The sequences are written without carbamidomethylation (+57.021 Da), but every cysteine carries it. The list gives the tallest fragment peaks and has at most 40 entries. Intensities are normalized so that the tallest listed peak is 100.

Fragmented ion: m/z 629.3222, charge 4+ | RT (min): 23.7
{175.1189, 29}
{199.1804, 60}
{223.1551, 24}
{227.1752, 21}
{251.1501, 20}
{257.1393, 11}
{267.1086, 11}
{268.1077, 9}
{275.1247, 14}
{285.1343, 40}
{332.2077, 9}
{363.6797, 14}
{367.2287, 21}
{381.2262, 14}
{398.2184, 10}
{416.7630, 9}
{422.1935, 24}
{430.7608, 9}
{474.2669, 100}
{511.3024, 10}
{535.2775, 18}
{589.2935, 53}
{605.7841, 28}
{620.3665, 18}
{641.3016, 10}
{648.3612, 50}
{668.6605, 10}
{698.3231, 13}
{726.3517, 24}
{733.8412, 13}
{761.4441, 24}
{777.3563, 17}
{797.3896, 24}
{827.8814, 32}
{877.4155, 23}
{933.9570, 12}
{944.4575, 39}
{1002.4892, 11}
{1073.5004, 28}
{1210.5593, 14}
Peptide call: LLFHHIVTSANAHEFAHN[+0.9840]GIER, probability 99%
PTMs: deamidation on N18
Molecular formula: C113H168N34O32
Precursor error: +1.3 ppm
Explained intensity: 95%
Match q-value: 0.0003
Protein match: HTH-type transcriptional regulator LuxT (luxT, B6ERN7)
Residues: 102-123
Organism: Aliivibrio salmonicida
Measured neutral mass: 2513.260 Da
Residues whose order the peaks leave open: F3-H4, G19-E21
Peak identities:
| m/z | ion |
|---|---|
| 175.1189 | y1 |
| 474.2669 | y4 |
| 589.2935 | y5 |
| 726.3517 | y6 |
| 363.6797 | y6^2 |
| 797.3896 | y7 |
| 944.4575 | y8 |
| 1073.5004 | y9 |
| 1210.5593 | y10 |
| 605.7841 | y10^2 |
| 641.3016 | y11^2 |
| 698.3231 | y12^2 |
| 733.8412 | y13^2 |
| 777.3563 | y14^2 |
| 827.8814 | y15^2 |
| 877.4155 | y16^2 |
| 933.9570 | y17^2 |
| 1002.4892 | y18^2 |
| 668.6605 | y18^3 |
| 227.1752 | b2 |
| 511.3024 | b4 |
| 648.3612 | b5 |
| 761.4441 | b6 |
| 381.2262 | b6^2 |
| 430.7608 | b7^2 |
| 199.1804 | a2 |
| 620.3665 | a5 |
| 223.1551 | int HI-CO |
| 251.1501 | int HI |
| 257.1393 | int FH-CO |
| 267.1086 | int HE |
| 275.1247 | int HH |
| 285.1343 | int FH |
| 398.2184 | int LFH |
| 422.1935 | int FHH |
| 535.2775 | int LFHH |

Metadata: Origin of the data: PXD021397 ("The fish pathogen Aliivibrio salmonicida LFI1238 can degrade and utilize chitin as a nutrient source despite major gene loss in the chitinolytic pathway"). Organism(s): Aliivibrio salmonicida LFI1238. Cultures in minimal medium with 1% beta-chitin harvested at mid-exponential phase; supernatant, pellet and chitin-bound fractions; BugBuster lysis, TCA precipitation, short SDS-gel cleanup, in-gel trypsin digestion, C18 ZipTip; label-free LC-MS/MS on Q Exactive. Experimental condition: strain: LFI1238; medium: minimal medium with 1% beta-chitin as sole carbon source; time: mid-exponential phase. Proteins were cut into peptides with trypsin. Fragmentation: HCD; instrument: Q Exactive.